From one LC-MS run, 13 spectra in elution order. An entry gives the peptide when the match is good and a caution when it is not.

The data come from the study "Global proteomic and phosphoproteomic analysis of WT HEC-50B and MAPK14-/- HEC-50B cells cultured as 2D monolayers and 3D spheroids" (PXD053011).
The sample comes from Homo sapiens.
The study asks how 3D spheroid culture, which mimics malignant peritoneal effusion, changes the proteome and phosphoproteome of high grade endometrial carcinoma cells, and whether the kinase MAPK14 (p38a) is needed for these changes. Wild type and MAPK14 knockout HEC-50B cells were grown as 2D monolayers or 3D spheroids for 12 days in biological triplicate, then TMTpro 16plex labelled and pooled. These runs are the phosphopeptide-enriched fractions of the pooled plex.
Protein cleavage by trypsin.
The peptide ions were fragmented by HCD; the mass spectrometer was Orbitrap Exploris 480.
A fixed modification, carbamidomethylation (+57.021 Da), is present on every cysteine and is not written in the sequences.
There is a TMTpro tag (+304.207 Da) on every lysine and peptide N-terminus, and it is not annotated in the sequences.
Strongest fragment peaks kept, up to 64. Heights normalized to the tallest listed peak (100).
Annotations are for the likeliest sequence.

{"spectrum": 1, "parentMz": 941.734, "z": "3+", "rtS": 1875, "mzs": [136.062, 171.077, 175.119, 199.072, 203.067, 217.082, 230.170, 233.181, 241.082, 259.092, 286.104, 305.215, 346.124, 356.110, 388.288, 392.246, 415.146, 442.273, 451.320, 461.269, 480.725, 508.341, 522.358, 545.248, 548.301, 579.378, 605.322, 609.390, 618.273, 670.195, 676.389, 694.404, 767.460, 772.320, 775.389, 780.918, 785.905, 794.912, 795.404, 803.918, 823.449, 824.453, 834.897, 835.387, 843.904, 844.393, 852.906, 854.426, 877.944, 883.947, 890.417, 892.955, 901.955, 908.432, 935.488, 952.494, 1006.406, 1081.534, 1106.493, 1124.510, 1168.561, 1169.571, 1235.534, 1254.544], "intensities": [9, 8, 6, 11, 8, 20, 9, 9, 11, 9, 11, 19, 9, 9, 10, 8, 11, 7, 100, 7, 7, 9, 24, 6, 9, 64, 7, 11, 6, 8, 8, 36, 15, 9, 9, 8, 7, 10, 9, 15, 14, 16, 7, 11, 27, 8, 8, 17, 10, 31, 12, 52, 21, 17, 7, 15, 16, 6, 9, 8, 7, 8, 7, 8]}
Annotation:
305.215 intact tag
346.124 internal SEE
392.246 b1
451.320 y1
461.269 b2-H3PO4
522.358 y2
548.301 b3-H3PO4
579.378 y3
605.322 b4-H3PO4
676.389 y4-H2O
694.404 y4
772.320 b5-H2O
823.449 y5
824.453 y5 iso1
908.432 b7-H3PO4
952.494 y6
1006.406 b7
1081.534 y7
1124.510 b9-H3PO4
1168.561 y8
1169.571 y8 iso1
Proposed sequence: SS(ph)SGSTDSEESTDSEEEDGAK selected as M+1
Confidence: 55%
Alternative assignments: SSS(ph)GSTDSEESTDSEEEDGAK selected as M+1 35%
Source protein: Serine/threonine-protein phosphatase 6 regulatory subunit 3 (PPP6R3, Q5H9R7)
Species: Homo sapiens
Measured neutral mass: 2822.180 Da (M+1 peak)

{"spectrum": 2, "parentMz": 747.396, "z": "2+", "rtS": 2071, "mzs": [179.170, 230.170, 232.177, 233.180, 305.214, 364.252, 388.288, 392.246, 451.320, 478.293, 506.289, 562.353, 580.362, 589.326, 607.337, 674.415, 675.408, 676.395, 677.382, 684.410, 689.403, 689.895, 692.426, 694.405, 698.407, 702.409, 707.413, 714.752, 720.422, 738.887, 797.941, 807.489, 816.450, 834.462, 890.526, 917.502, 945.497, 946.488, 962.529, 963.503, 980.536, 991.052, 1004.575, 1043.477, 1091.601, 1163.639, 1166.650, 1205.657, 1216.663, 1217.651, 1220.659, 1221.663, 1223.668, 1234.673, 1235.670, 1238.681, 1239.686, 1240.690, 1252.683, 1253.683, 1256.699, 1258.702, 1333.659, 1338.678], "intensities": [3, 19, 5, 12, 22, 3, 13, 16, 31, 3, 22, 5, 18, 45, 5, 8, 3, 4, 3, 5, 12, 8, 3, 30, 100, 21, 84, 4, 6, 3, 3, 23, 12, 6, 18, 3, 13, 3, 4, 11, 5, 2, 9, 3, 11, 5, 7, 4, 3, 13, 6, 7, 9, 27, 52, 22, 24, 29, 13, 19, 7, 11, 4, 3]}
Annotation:
305.214 intact tag
364.252 a1
392.246 b1
451.320 y1
478.293 a2
506.289 b2
562.353 y2-H2O
580.362 y2
589.326 b3-H3PO4
676.395 y3-H2O
677.382 y3-NH3
694.405 y3
698.407 prec-H3PO4 2+
702.409 b4-H3PO4
738.887 prec-NH3 2+
807.489 y4
816.450 b5-H3PO4
890.526 y5-H3PO4
945.497 b6-H3PO4
1004.575 y6-H3PO4
1043.477 b6
Proposed sequence: SNT(ph)LNEK
Confidence: 99%
Chemical formula: C48[13C]14H107N12[15N]4O23P
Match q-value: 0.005
Source protein: Synergin gamma (SYNRG, Q9UMZ2)
Species: Homo sapiens
Measured neutral mass: 1492.777 Da

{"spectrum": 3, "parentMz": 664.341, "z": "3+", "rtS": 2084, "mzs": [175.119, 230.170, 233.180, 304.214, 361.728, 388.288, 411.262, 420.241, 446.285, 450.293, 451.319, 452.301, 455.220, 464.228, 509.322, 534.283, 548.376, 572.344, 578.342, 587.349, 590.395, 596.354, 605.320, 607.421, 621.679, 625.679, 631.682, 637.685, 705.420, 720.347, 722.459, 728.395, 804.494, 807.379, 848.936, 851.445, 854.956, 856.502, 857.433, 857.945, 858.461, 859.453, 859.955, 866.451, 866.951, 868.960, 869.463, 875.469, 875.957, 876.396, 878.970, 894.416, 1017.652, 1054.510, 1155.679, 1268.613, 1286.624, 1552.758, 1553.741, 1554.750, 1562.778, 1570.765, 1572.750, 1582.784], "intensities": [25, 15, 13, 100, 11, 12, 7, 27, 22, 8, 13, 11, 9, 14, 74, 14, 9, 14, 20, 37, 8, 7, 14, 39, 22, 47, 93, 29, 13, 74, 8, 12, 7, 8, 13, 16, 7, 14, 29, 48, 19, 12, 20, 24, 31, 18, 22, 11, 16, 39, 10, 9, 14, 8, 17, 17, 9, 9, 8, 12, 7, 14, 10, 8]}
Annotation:
175.119 y1
304.214 y2 2+
361.728 y3 2+
411.262 y4 2+
420.241 b1
509.322 y6 2+
534.283 b2
587.349 y8-H3PO4 2+
590.395 y2-NH3
605.320 b3
607.421 y2
631.682 prec-H3PO4 3+
705.420 y3-NH3
720.347 b4
804.494 y4-NH3
807.379 b5
876.396 b6-H3PO4
1286.624 b10-H3PO4
1554.750 y11-NH3
Proposed sequence: DNADSS(ph)PVVDKR
Confidence: 98%
Chemical formula: C68[13C]14H138N19[15N]4O31P
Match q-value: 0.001
Source protein: Kinectin (KTN1, Q86UP2)
Species: Homo sapiens
Measured neutral mass: 1990.001 Da
Termini: one end was not made by the enzyme

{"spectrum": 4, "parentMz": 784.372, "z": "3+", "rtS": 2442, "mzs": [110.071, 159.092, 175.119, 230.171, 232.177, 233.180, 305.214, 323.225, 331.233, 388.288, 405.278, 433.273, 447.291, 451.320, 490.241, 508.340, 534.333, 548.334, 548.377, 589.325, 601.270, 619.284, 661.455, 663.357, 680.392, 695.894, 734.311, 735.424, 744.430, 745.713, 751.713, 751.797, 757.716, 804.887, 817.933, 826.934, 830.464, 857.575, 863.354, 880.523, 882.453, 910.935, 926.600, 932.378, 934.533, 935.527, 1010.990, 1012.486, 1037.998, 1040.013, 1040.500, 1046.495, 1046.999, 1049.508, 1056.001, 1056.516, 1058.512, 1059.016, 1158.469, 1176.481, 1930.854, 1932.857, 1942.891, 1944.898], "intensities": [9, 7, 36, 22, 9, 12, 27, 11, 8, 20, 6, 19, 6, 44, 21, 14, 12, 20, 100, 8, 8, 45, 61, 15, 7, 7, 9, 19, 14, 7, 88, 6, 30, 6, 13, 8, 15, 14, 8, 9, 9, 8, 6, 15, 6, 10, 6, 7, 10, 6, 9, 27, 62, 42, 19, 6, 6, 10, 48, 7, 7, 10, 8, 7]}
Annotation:
159.092 imm. W
175.119 y1
305.214 intact tag
405.278 a1
433.273 b1
490.241 y3
548.334 b4 2+
601.270 y4-H2O
619.284 y4
663.357 b3
695.894 b7-H3PO4 2+
734.311 y5
751.713 prec-H3PO4 3+
817.933 b9-H3PO4 2+
863.354 y6
882.453 b10-H3PO4 2+
910.935 y12-H3PO4 2+
932.378 y7-H3PO4
1040.013 b12-H3PO4 2+
1158.469 y9-H3PO4
Proposed sequence: QTEKPES(ph)EDEWER
Confidence: 99%
Chemical formula: C85[13C]14H154N21[15N]4O38P
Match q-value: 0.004
Source protein: Pre-mRNA-splicing factor ATP-dependent RNA helicase DHX16 (DHX16, O60231)
Species: Homo sapiens
Measured neutral mass: 2350.094 Da
Termini: one end was not made by the enzyme

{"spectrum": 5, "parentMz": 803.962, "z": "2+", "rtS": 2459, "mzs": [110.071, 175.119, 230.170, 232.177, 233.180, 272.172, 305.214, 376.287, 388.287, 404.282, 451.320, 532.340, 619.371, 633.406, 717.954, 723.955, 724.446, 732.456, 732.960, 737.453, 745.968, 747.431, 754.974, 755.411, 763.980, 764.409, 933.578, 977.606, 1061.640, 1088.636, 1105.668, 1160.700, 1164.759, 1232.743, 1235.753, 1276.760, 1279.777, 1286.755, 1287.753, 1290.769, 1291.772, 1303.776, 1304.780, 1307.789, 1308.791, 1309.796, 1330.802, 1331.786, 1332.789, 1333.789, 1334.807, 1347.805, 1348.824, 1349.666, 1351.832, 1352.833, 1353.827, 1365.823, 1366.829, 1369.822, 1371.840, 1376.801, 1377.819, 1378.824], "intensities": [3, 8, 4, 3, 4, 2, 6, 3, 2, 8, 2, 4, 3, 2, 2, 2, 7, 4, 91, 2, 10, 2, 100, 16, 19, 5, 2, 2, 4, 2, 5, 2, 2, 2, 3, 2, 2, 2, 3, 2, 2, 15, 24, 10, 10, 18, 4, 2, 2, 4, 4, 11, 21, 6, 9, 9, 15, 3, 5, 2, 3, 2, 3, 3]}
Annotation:
175.119 y1
305.214 intact tag
376.287 a1
404.282 b1
532.340 b2
619.371 b3
633.406 b6 2+
732.456 b4
754.974 prec-H3PO4 2+
977.606 y6-H3PO4
1105.668 y7-H3PO4
1164.759 b5
Proposed sequence: VQSLKTS(ph)R
Confidence: 75%
Alternative assignments: VQSLKT(ph)SR 5%; anything else 20%
Source protein: Periphilin-1 (PPHLN1, Q8NEY8)
Species: Homo sapiens
Measured neutral mass: 1605.909 Da

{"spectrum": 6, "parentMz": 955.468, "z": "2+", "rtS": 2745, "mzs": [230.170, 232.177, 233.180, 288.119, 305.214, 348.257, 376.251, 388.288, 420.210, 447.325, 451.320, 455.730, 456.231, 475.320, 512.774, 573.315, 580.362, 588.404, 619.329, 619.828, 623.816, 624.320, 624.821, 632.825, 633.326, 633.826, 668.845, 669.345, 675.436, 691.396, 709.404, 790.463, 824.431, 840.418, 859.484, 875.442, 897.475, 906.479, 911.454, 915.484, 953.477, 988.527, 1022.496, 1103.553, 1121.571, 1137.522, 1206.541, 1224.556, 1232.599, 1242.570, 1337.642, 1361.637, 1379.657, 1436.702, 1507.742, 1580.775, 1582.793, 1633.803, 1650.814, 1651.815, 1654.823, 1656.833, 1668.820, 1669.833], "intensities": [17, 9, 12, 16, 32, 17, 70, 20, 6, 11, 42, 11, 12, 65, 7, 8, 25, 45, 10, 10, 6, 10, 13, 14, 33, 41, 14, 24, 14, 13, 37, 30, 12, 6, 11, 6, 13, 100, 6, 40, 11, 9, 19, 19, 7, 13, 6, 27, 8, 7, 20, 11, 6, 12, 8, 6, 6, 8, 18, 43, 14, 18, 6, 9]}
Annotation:
305.214 intact tag
348.257 a1
376.251 b1
447.325 a2
451.320 y1
475.320 b2
580.362 y2
588.404 b3
675.436 b4
691.396 y3-H2O
709.404 y3
790.463 b5
824.431 y4
859.484 b6-H3PO4
906.479 prec-H3PO4 2+
953.477 y5
988.527 b7-H3PO4
1022.496 y6-H3PO4
1103.553 b8-H3PO4
1137.522 y7-H3PO4
1224.556 y8-H3PO4
1232.599 b9-H3PO4
1337.642 y9-H3PO4
1361.637 b10-H3PO4
1436.702 y10-H3PO4
Proposed sequence: AVLSDS(ph)EDEEK
Confidence: 99%
Chemical formula: C65[13C]14H131N14[15N]4O33P
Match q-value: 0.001
Source protein: Protein IWS1 homolog (IWS1, Q96ST2)
Species: Homo sapiens
Measured neutral mass: 1908.921 Da
Termini: one end was not made by the enzyme

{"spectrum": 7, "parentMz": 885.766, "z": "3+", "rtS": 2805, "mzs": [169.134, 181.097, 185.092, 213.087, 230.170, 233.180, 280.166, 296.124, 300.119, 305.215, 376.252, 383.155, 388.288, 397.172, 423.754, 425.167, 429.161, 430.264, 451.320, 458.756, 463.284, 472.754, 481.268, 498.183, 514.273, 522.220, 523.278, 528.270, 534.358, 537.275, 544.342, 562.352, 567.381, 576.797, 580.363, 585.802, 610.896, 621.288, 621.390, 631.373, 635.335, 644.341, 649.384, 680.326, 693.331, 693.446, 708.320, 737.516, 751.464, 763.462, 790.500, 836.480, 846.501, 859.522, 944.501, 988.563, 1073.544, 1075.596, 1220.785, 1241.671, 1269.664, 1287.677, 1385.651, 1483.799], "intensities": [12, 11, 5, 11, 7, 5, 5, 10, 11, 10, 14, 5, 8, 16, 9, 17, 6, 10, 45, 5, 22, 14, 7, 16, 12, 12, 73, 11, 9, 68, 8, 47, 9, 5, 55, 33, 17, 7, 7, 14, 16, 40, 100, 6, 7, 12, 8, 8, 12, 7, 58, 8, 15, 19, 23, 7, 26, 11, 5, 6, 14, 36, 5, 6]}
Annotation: no ion series assigned
Proposed sequence: unknown
Measured neutral mass: 2654.276 Da

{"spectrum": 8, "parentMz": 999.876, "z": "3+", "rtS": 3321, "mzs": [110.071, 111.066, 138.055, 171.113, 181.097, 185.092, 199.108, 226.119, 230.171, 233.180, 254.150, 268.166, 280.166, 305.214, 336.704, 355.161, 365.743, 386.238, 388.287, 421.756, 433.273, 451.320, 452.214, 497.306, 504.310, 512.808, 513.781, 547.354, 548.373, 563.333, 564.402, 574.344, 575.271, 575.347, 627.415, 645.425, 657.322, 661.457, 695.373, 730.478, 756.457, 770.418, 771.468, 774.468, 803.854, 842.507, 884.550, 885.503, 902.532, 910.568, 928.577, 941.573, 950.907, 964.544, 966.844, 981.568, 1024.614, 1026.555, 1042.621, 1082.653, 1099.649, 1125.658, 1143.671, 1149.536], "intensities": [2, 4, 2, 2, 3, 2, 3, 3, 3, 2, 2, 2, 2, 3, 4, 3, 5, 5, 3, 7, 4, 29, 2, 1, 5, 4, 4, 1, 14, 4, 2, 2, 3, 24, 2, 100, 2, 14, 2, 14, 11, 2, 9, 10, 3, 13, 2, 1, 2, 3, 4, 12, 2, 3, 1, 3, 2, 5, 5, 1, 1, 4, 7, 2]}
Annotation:
171.113 internal VA
181.097 internal TP-H2O
199.108 internal TP
268.166 internal APV
305.214 intact tag
365.743 y4-H3PO4 2+
433.273 b1
451.320 y1
504.310 b2
513.781 y6 2+
547.354 a3
564.402 y2
575.347 b3
661.457 y3
730.478 y4-H3PO4
771.468 b5
842.507 b6
928.577 y6-H3PO4
941.573 b7
1024.614 b8-H2O
1026.555 y6
1042.621 b8
1125.658 b9-H2O
1143.671 b9
Proposed sequence: QAAPVAVTTPTVSSGQATPTS(ph)PIK
Confidence: 98%
Chemical formula: C116[13C]14H220N29[15N]4O44P
Source protein: Protein phosphatase 1 regulatory subunit 12A (PPP1R12A, O14974)
Species: Homo sapiens
Measured neutral mass: 2996.606 Da
Termini: one end was not made by the enzyme

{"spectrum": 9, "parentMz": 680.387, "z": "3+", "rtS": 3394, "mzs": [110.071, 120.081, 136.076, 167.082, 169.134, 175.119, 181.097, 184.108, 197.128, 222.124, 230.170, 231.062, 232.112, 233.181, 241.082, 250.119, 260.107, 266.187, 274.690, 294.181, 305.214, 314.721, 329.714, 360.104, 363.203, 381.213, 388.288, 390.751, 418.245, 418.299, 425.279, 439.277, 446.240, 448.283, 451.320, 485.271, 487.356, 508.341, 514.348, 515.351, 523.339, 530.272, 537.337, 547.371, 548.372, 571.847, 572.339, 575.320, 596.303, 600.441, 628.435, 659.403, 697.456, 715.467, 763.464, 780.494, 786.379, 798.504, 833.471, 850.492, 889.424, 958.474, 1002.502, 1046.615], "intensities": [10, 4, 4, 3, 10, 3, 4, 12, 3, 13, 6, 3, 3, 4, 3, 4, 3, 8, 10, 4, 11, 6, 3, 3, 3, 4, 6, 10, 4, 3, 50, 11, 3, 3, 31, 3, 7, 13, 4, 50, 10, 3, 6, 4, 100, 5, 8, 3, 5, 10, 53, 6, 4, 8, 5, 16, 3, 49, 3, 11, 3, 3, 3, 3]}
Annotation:
169.134 internal PV-CO
197.128 internal PV
274.690 y2 2+
294.181 internal PPV
305.214 intact tag
381.213 internal PPVS
451.320 y1
487.356 a2
515.351 b2
548.372 y2
572.339 y8 2+
596.303 internal PPVSSQ
600.441 a3
628.435 b3
659.403 y3-NH3
697.456 b4-H2O
715.467 b4
763.464 y4
798.504 b5-H3PO4
833.471 y5-NH3
850.492 y5
1046.615 y7
Proposed sequence: PLIST(ph)PPVSSQPK
Confidence: 98%
Chemical formula: C77[13C]14H154N17[15N]4O28P
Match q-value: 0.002
Source protein: WW domain-containing adapter protein with coiled-coil (WAC, Q9BTA9)
Species: Homo sapiens
Measured neutral mass: 2038.139 Da

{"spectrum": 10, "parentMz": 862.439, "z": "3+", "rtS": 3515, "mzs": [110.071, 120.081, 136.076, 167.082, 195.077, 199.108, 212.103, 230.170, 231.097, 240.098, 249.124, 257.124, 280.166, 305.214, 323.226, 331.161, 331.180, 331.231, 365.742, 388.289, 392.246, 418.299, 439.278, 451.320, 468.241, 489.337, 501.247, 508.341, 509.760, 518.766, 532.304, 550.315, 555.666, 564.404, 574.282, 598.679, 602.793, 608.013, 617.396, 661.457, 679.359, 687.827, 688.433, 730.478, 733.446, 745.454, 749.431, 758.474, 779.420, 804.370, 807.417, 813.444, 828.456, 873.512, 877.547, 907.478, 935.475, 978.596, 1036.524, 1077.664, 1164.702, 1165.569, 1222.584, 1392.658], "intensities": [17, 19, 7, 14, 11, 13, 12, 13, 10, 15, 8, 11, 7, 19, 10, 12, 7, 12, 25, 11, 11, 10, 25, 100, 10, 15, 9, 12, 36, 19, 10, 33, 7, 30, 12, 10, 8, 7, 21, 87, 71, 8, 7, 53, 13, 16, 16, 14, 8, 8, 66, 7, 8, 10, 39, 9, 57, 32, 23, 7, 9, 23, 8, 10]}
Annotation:
120.081 imm. F
231.097 internal TE
249.124 internal TF
257.124 internal QQ
305.214 intact tag
331.231 y3 2+
365.742 y4-H3PO4 2+
392.246 b1
439.278 y5-H3PO4 2+
451.320 y1
532.304 b3-H2O
550.315 b3
564.404 y2
661.457 y3
679.359 b4
730.478 y4-H3PO4
779.420 a5
807.417 b5
828.456 y4
877.547 y5-H3PO4
907.478 a6
935.475 b6
978.596 y6-H3PO4
1036.524 b7
1077.664 y7-H3PO4
1164.702 y8-H3PO4
1165.569 b8
1222.584 b9
1392.658 b11-H2O
Proposed sequence: SGTEQQTEGTSVTFS(ph)PLK
Confidence: 99%
Chemical formula: C96[13C]14H180N23[15N]4O41P
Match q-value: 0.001
Source protein: BCL-6 corepressor-like protein 1 (BCORL1, Q5H9F3)
Species: Homo sapiens
Measured neutral mass: 2584.295 Da
Termini: one end was not made by the enzyme

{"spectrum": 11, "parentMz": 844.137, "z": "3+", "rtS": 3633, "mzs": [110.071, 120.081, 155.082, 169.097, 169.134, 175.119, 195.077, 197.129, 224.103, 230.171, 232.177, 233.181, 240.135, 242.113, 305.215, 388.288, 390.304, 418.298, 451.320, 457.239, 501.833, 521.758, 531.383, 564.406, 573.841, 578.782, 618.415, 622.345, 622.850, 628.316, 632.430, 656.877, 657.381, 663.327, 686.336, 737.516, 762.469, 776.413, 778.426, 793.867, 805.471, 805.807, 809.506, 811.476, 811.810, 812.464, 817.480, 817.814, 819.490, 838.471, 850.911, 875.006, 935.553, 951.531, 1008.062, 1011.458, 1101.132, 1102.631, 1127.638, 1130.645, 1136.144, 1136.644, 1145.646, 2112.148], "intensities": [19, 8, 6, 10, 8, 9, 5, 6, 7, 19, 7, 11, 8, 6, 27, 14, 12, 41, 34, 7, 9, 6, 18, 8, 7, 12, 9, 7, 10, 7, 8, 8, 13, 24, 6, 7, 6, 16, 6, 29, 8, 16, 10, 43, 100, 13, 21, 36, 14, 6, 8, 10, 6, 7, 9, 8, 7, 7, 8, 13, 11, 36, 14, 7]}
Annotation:
305.215 intact tag
390.304 a1
418.298 b1
451.320 y1
531.383 b2
564.406 y2
618.415 b3
762.469 b5
809.506 y5
811.476 prec-H3PO4 3+
811.810 prec-H3PO4 3+ iso1
812.464 b14-H3PO4 2+
819.490 b6
935.553 y7-H3PO4
951.531 y17-H3PO4 2+
1008.062 y18-H3PO4 2+
Proposed sequence: LLSSGGPQSPLRGS(ph)TGSLK
Confidence: 70%
Alternative assignments: LLSSGGPQS(ph)PLRGSTGSLK 25%
Source protein: Calmodulin-regulated spectrin-associated protein 3 (CAMSAP3, Q9P1Y5)
Species: Homo sapiens
Measured neutral mass: 2529.389 Da

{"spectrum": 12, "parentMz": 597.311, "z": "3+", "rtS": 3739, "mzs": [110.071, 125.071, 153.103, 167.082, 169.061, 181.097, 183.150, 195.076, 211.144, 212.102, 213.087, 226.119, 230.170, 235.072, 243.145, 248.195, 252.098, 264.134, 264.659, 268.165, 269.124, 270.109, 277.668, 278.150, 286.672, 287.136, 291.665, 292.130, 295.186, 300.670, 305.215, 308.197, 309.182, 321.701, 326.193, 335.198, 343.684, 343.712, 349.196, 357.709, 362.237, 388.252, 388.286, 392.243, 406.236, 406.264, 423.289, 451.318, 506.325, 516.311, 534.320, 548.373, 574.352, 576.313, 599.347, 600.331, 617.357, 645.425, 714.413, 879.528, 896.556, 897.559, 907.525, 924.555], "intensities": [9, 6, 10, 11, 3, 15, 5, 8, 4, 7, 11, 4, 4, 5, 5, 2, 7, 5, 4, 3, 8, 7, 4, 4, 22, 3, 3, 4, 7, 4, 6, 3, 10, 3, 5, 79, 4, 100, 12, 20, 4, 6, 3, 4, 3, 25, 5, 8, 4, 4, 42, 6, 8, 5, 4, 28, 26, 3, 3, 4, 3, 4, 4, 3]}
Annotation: no ion series assigned
Proposed sequence: not identified
Measured neutral mass: 1788.911 Da

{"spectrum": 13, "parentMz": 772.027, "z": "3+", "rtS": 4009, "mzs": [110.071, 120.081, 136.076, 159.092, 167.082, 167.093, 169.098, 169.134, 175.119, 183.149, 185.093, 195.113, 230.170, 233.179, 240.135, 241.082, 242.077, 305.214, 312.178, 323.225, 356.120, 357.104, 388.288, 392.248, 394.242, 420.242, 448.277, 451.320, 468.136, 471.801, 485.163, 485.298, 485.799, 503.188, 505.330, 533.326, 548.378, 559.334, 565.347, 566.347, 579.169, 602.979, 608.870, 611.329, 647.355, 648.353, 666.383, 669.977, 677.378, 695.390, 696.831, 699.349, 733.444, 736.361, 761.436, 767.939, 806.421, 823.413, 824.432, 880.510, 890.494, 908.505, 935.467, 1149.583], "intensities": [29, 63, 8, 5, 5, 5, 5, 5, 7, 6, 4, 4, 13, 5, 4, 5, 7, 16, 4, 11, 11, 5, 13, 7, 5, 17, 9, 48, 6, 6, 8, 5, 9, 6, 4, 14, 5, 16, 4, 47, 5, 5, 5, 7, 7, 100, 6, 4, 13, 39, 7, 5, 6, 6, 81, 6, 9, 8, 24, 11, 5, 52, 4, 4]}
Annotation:
120.081 imm. F
305.214 intact tag
392.248 a1
420.242 b1
451.320 y1
505.330 a2
533.326 b2
566.347 y2
648.353 b3
677.378 y3-H2O
695.390 y3
733.444 a4
761.436 b4
806.421 y4-H2O
824.432 y4
880.510 a5
890.494 b5-H2O
908.505 b5
935.467 y5-H2O
1149.583 b8-H3PO4
Proposed sequence: DIDLFGS(ph)DNEEEDK
Confidence: 99%
Chemical formula: C83[13C]14H151N18[15N]4O40P
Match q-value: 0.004
Source protein: Elongation factor 1-delta (EEF1D, P29692)
Species: Homo sapiens
Measured neutral mass: 2313.059 Da
Termini: one end was not made by the enzyme